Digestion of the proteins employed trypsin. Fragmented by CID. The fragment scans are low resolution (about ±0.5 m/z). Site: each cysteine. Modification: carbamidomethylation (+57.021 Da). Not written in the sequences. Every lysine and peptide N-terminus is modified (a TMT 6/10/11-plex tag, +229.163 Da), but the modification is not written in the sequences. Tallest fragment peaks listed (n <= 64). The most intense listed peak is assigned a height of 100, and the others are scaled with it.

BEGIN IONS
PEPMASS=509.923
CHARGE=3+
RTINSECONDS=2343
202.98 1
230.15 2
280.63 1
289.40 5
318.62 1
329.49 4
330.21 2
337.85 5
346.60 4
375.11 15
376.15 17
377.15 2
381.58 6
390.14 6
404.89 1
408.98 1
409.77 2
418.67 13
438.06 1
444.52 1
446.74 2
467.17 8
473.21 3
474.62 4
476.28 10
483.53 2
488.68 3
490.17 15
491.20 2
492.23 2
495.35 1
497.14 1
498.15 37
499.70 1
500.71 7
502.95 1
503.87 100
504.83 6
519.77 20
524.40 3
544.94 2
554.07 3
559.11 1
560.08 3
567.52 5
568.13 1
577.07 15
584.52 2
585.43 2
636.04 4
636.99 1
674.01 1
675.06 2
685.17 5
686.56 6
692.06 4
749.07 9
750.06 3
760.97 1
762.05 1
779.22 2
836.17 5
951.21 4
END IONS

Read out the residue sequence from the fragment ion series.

Precursor at m/z 509.923 and 3+, hence neutral mass 1526.747 Da.

The y ions, taken from the C-terminus, build up from water plus a proton (19.018):
y1 376.15: +357.13 = K(+229.16)
y2 490.17: +114.02 = N
y3 577.07: +86.90 = S
y4 692.06: +114.99 = D
Intact peptide (MH+) less the final y ion: 835.69 = an open gap

The b series is read from the N-terminus and starts from a proton (1.007):
b(n) 636.04: +635.03 = an open gap
b(n) 749.07: +113.03 = L/I
b(n) 836.17: +87.10 = S
b(n) 951.21: +115.04 = D
Gap between the last b ion and the whole peptide (MH+, less water): 558.53 = an open gap

That gives [635.03 Da]LSDSNK; these steps do not settle the rest. Each L may be isoleucine.

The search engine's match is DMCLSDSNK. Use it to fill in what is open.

635.03 = [TMT6plex]-DMC[Carbamidomethyl] (calculated 635.261)
The whole peptide comes to 1526.747 Da, against 1526.747 measured.

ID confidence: 99%
Fragment matches: y4^2 346.60, b4^2 375.11, y1 376.15, y1+i 377.15, y5^2 390.14, b5^2 418.67, b6^2 or b2 476.28, y2 490.17, y2+i 491.20, precursor-H2O^3 503.87, b7^2 519.77, y3-NH3 560.08, y3 577.07, b3 636.04, b3+i 636.99, y4 692.06, b4 749.07, b4+i 750.06, b5 836.17, b6 951.21